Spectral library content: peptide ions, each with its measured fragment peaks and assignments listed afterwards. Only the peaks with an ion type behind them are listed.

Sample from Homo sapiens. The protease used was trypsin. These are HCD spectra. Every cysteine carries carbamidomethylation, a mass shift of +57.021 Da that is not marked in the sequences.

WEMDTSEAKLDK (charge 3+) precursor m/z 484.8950
m/z 129.10, I 543, id y1-H2O; m/z 130.09, I 219, id y1-NH3; m/z 147.11, I 306, id y1
m/z 159.09, I 999, id imm. W; m/z 189.09, I 156, id int TS; m/z 200.14, I 109, id int AK
m/z 217.08, I 140, id int DT; m/z 219.08, I 79, id int MD-CO; m/z 247.08, I 172, id int MD
m/z 262.14, I 251, id y2; m/z 287.68, I 168, id y5++; m/z 288.14, I 210, id a2
m/z 316.13, I 228, id b2; m/z 375.22, I 335, id y3; m/z 395.72, I 126, id y7++
m/z 428.25, I 78, id int AKLD; m/z 437.24, I 85, id y8-H2O++; m/z 446.25, I 269, id y8++
m/z 479.22, I 283, id precursor-NH3+++; m/z 494.75, I 115, id y9-H2O++; m/z 503.32, I 205, id y4
m/z 503.76, I 263, id y9++; m/z 569.28, I 366, id y10++; m/z 574.36, I 437, id y5
m/z 624.79, I 441, id y11-H2O++; m/z 633.80, I 142, id y11++; m/z 685.39, I 92, id y6-H2O
m/z 703.40, I 308, id y6; m/z 790.43, I 555, id y7; m/z 891.48, I 333, id y8
m/z 988.50, I 87, id y9-H2O; m/z 1006.51, I 534, id y9
Match probability: 0.99

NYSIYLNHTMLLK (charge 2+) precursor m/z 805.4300
m/z 110.07, I 226, id imm. H; m/z 129.10, I 299, id y1-H2O; m/z 130.09, I 162, id y1-NH3
m/z 136.08, I 547, id imm. Y; m/z 147.11, I 277, id y1; m/z 250.12, I 999, id a2
m/z 260.20, I 204, id y2; m/z 261.09, I 153, id b2-NH3; m/z 278.11, I 829, id b2
m/z 347.14, I 782, id b3-H2O; m/z 365.15, I 218, id b3; m/z 373.28, I 83, id y3
m/z 460.22, I 263, id b4-H2O; m/z 566.81, I 83, id y9++; m/z 567.32, I 96, id y9++ iso1
m/z 605.37, I 111, id y5; m/z 666.88, I 178, id y11++; m/z 796.92, I 136, id precursor-NH3++
m/z 856.48, I 268, id y7; m/z 969.56, I 427, id y8; m/z 1106.53, I 81, id b9
m/z 1107.54, I 84, id b9 iso1; m/z 1132.62, I 699, id y9; m/z 1245.72, I 177, id y10
m/z 1332.74, I 373, id y11
Match probability: 0.90

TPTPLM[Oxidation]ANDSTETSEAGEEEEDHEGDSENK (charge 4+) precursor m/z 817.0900
m/z 129.10, I 106, id y1-H2O; m/z 171.08, I 130, id int ST-H2O; m/z 187.07, I 79, id int GE
m/z 189.09, I 79, id int ST; m/z 199.07, I 69, id int SE-H2O; m/z 199.11, I 138, id b2
m/z 213.09, I 103, id int TE-H2O; m/z 217.08, I 101, id int SE; m/z 231.10, I 96, id int TE
m/z 261.16, I 231, id y2; m/z 300.16, I 94, id b3; m/z 477.23, I 267, id y4
m/z 510.29, I 151, id b5; m/z 639.32, I 75, id b6-H2O; m/z 644.75, I 88, id y11++
m/z 649.28, I 186, id y6; m/z 657.33, I 191, id b6; m/z 658.28, I 106, id int PLM[Oxidation]AND
m/z 709.27, I 136, id y12++; m/z 728.37, I 101, id b7; m/z 773.80, I 124, id y13++
m/z 778.32, I 146, id y7; m/z 793.30, I 80, id y14-H2O++; m/z 802.31, I 942, id y14++
m/z 828.82, I 83, id y15-H2O++; m/z 837.82, I 999, id y15++; m/z 842.41, I 120, id b8
m/z 902.35, I 397, id y16++; m/z 915.38, I 133, id y8; m/z 936.86, I 73, id y17-H2O++
m/z 945.86, I 613, id y17++; m/z 957.44, I 371, id b9; m/z 987.38, I 87, id y18-H2O++
m/z 996.39, I 616, id y18++; m/z 1030.41, I 135, id y9; m/z 1044.47, I 145, id b10
m/z 1051.90, I 120, id y19-H2O++; m/z 1060.91, I 144, id y19++; m/z 1111.44, I 115, id y20++
m/z 1145.52, I 99, id b11; m/z 1159.45, I 113, id y10; m/z 1274.57, I 130, id b12
m/z 1288.50, I 98, id y11
Match probability: 0.85
Alternative assignments: PTTPLM[Oxidation]ANDSTETSEAGEEEEDHEGDSENK, 0.15

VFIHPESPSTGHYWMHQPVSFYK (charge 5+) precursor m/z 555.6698
m/z 219.15, I 999, id a2; m/z 247.14, I 385, id b2; m/z 310.18, I 110, id y2
m/z 314.13, I 146, id int PES; m/z 370.70, I 230, id y6++; m/z 398.22, I 447, id int FIH
m/z 425.73, I 159, id y7-H2O++; m/z 457.25, I 83, id y3; m/z 544.28, I 200, id y4
m/z 643.35, I 77, id y5; m/z 678.98, I 77, id b17+++; m/z 684.65, I 109, id y17+++
m/z 740.40, I 963, id y6; m/z 760.02, I 576, id y19+++; m/z 851.43, I 84, id y7-NH3
m/z 890.92, I 78, id y14++; m/z 982.97, I 173, id y16++; m/z 1026.47, I 192, id y17++
Match probability: 0.99

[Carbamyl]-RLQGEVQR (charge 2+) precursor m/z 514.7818
m/z 158.09, I 45, id y1-NH3; m/z 175.12, I 188, id y1; m/z 200.11, I 51, id b1
m/z 286.15, I 37, id y2-NH3; m/z 296.17, I 13, id b2-NH3; m/z 303.18, I 48, id y2
m/z 313.19, I 10, id b2; m/z 385.21, I 17, id y3-NH3; m/z 402.24, I 96, id y3
m/z 441.25, I 17, id b3; m/z 506.27, I 999, id precursor-NH3++; m/z 531.28, I 15, id y4
m/z 588.31, I 126, id y5; m/z 610.29, I 62, id b5-NH3; m/z 627.32, I 104, id b5
m/z 699.34, I 16, id y6-NH3; m/z 709.36, I 34, id b6-NH3; m/z 716.36, I 67, id y6
m/z 726.38, I 57, id b6; m/z 811.44, I 29, id y7-H2O; m/z 829.45, I 109, id y7
m/z 837.41, I 39, id b7-NH3; m/z 854.44, I 69, id b7
Match probability: 0.99